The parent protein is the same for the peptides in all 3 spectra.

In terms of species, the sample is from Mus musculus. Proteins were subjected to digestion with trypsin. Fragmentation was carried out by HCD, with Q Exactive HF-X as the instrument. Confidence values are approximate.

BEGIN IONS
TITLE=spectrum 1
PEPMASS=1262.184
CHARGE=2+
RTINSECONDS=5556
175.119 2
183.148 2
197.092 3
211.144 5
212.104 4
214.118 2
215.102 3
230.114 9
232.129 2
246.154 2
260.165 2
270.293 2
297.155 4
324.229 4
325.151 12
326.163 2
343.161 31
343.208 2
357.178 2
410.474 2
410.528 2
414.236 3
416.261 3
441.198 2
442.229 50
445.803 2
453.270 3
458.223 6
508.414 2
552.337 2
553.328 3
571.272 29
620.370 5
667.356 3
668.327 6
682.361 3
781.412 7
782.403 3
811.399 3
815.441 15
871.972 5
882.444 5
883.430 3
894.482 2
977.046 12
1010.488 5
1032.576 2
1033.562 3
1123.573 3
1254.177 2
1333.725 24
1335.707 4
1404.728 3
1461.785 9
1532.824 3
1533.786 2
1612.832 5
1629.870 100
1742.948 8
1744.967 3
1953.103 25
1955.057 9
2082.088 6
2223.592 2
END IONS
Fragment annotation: 175.119 y1 +R, 246.154 y2 +A, 416.261 y4 +GL, 553.328 y5 +H, 682.361 y6 +E, 811.399 y7 +E, 882.444 y8 +A, 1010.488 y9 +Q, 1123.573 y10 +L, 1333.725 y12 +PL, 667.356 y12^2, 1461.785 y14 +GA, 1532.824 y15 +A, 1629.870 y16 +P, 815.441 y16^2, 1742.948 y17 +L, 871.972 y17^2, 1953.103 y19 +PL, 977.046 y19^2, 215.102 b2 +[Acetyl]-AT, 343.161 b3 +Q, 442.229 b4 +V, 571.272 b5 +E, 668.327 b6 +P, 781.412 b7 +L, 894.482 b8 +L, 1612.832 y16-NH3, 1032.576 y20-H2O^2, 197.092 b2-H2O, 325.151 b3-H2O, 414.236 a4, 183.148 int(PL-CO), 211.144 int(PL), 212.104 int(TQ-H2O), 230.114 int(TQ), 297.155 int(PAGA), 324.229 int(PLL), 357.178 int(QVE), 453.270 int(EPLL), 458.223 int(TQVE)
Assignment: [Acetyl]-ATQVEPLLPAGAPLLQAEEHGLAR 0.99

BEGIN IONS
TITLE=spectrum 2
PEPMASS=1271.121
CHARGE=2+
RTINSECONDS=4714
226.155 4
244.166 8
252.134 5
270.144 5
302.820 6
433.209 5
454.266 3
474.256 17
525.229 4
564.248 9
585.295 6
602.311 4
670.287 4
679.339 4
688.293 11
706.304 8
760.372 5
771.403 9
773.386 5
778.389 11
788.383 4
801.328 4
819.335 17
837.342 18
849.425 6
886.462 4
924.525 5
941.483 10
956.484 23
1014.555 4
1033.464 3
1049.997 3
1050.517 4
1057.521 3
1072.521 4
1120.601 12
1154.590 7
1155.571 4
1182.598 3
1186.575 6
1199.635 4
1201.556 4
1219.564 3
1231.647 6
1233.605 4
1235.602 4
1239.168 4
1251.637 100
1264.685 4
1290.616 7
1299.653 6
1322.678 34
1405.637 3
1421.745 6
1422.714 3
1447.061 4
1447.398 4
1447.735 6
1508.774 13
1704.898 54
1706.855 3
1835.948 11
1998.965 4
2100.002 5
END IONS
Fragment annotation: 474.256 y4, 602.311 y5 +Q, 788.383 y6 +W, 956.484 y8 +PA, 1057.521 y9 +T, 1154.590 y10 +P, 1251.637 y11 +P, 1322.678 y12 +A, 1421.745 y13 +V, 1508.774 y14 +S, 1704.898 y16 +PV, 1835.948 y17 +M, 1998.965 y18 +Y, 1050.517 y19^2 +T, 706.304 b7, 837.342 b8 +M, 1033.464 b10 +PV, 1219.564 b12 +SV, 1290.616 b13 +A, 585.295 y5-NH3, 1233.605 y11-H2O, 525.229 b6-H2O, 688.293 b7-H2O, 819.335 b8-H2O, 1201.556 b12-H2O, 252.134 int(PAT-H2O), 270.144 int(PAT), 433.209 int(PATY), 454.266 int(PVSVA), 564.248 int(PATYM)
Assignment: GSEPATYMPVSVAPPTPAWQPETK 0.99

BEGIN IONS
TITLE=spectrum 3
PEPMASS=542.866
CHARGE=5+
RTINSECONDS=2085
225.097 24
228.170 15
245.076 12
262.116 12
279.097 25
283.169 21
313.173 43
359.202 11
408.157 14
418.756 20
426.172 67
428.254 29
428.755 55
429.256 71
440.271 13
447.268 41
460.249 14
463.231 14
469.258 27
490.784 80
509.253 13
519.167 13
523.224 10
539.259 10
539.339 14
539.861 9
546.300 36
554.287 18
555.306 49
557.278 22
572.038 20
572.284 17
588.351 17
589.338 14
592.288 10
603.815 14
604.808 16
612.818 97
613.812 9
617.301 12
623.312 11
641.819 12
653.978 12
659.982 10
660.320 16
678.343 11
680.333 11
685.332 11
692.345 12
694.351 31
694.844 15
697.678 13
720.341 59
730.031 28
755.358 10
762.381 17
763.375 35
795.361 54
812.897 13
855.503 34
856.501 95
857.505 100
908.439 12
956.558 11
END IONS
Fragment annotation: 283.169 y4^2, 469.258 y7^2 +SRE, 313.173 y7^3, 592.288 y9^2 +MD, 641.819 y10^2 +V, 763.375 y12^2 +GW, 509.253 y12^3, 659.982 y16^3, 697.678 y17^3 +L, 730.031 y18^3 +P, 762.381 y19^3 +P, 225.097 b2 +HS, 426.172 b4 +SN, 523.224 b5 +P, 262.116 b5^2, 460.249 y7-H2O^2, 408.157 b4-H2O, 755.358 b14-H2O^2, 539.259 precursor-H2O^5, 660.320 y16^3+i
Assignment: HSSNPPLESHVGWVMDSREHRPR 0.99

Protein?
La-related protein 1 (Larp1, Q6ZQ58).

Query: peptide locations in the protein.
ATQVEPLLPAGAPLLQAEEHGLAR (2-25), GSEPATYMPVSVAPPTPAWQPETK (263-286), HSSNPPLESHVGWVMDSREHRPR (799-821).

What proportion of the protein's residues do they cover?
7% of the protein: 71 of 1072 residues.